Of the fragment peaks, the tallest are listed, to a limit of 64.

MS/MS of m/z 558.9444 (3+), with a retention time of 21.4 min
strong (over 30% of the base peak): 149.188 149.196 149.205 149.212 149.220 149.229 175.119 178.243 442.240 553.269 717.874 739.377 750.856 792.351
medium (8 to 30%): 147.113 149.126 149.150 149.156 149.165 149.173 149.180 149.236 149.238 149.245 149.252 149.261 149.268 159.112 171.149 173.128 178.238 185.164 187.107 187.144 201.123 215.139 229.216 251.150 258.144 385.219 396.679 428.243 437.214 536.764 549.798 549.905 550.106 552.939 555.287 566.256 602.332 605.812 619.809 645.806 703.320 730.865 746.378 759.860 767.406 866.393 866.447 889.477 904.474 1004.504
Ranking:
#1 LRDGRGVEPEEFDR | 99%
Modifications: none
Theoretical neutral mass: 1673.8121 Da
Error: -0.5 ppm
Explained intensity: 31%
Cleavages seen: 7 of 13
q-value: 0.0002
Precursor neutral mass: 1673.811 Da
Residues whose order the peaks leave open: L1-R2, R5-E8, P9-E10, F12-D13
Fragment matches:
- y1, 175.119
- b3, 385.219
- y6++, 396.679
- y3, 437.214
- b4, 442.240
- precursor-H2O+++, 552.939
- precursor-NH3+++, 553.269
- b10++, 555.287
- y4, 566.256
- b11++, 619.809
- y11++, 645.806
- y12++, 703.320
- b13++, 750.856
- y6, 792.351
- b8-NH3, 866.447

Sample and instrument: The sample derives from Homo sapiens. The study asks whether post-translational modifications of soluble and aggregated tau distinguish Alzheimer's disease, 4R-tauopathies and 3R-tauopathies. Post mortem cortex from Alzheimer's disease, corticobasal degeneration, Pick's disease, frontotemporal lobar degeneration and non-demented control donors was split into sarkosyl-soluble and sarkosyl-insoluble fractions. These were analysed by untargeted and targeted LC-MS/MS. Sample details: material: post mortem brain cortex. Proteolysis: trypsin. The peptide ions were fragmented by HCD; the mass spectrometer was Orbitrap Fusion Lumos.